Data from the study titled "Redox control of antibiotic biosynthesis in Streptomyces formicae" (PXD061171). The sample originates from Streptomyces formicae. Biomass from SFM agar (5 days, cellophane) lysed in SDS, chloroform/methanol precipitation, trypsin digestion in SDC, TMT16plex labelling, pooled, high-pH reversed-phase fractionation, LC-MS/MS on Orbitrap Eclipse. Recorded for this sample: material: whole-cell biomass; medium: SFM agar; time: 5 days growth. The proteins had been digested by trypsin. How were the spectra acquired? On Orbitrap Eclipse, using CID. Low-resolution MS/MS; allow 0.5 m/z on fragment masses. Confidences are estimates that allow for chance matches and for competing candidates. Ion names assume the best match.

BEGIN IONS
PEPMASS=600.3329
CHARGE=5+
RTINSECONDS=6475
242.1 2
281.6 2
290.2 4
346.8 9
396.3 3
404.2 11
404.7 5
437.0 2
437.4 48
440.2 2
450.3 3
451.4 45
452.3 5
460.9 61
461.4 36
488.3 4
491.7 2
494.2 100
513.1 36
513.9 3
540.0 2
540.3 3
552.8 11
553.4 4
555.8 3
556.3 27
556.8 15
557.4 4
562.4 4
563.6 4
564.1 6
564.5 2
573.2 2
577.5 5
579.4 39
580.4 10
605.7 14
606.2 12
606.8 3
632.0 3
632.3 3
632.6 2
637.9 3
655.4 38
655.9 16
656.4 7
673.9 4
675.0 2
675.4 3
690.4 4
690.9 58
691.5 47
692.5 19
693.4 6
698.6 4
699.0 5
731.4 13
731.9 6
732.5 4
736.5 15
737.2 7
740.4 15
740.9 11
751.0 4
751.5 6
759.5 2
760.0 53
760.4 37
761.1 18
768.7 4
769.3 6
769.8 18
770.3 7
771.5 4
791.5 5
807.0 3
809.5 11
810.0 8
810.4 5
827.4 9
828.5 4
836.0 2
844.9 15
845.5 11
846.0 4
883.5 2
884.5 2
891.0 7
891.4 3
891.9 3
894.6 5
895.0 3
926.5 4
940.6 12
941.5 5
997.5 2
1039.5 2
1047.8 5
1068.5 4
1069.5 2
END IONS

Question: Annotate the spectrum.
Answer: {"346.8": "y3(2+)", "451.4": "y1", "452.3": "y1+i", "552.8": "y7(2+)", "556.3": "b7(2+)", "579.4": "y2", "580.4": "y2+i", "605.7": "b8(2+)", "655.4": "b9(2+)", "690.9": "b10(2+)", "731.4": "y10(2+) or b11-18(2+)", "740.4": "b11(2+)", "760.0": "y11(2+)", "791.5": "y4", "809.5": "y12(2+)", "844.9": "y13(2+)"}

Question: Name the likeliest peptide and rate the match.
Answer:
1. (+304.21)-HDVDPNEVVAVGDEIEALVLQK(+304.21), 0.99